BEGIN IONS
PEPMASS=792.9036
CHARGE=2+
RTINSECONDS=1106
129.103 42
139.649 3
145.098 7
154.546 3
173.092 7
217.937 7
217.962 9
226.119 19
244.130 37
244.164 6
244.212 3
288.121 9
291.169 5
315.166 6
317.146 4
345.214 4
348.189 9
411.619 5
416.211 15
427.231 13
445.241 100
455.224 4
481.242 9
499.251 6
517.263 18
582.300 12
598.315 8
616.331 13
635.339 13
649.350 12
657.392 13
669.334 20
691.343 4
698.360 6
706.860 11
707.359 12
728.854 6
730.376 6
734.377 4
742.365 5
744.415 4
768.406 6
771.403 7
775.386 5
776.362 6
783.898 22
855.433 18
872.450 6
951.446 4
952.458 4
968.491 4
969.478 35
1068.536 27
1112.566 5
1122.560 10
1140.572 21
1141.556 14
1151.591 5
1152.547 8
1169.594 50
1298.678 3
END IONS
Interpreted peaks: 291.169 -> y3, 517.263 -> y5, 616.331 -> y6, 730.376 -> y7, 481.242 -> b4, 855.433 -> b7, 969.478 -> b8, 1068.536 -> b9, 691.343 -> b12++, 129.103 -> y1-H2O, 499.251 -> y5-H2O, 598.315 -> y6-H2O, 952.458 -> b8-NH3, 783.898 -> p-H2O++
Suggested sequence: ETLHLFNNVEPSGK
Confidence: 90%
Modified residues: none
Molecular formula: C70H109N19O23
Monoisotopic mass: 1583.7944 Da
Precursor mass error: -1.1 ppm
Bond coverage: 6 of 13
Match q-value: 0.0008
Source protein: SCL-interrupting locus protein homolog (Stil, Q60988)

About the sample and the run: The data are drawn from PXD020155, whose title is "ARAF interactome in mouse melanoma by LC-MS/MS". organism=Mus musculus. Conditions of this sample: strain: NRAS-mutated mouse melanoma cells; material: cultured melanoma cells; medium: HAM F-12 with 10% fetal bovine serum; extract: anti-ARAF immunoprecipitation, on-bead tryptic digest. Protease for the digest: trypsin. Fragmentation: HCD; instrument: Q Exactive HF-X.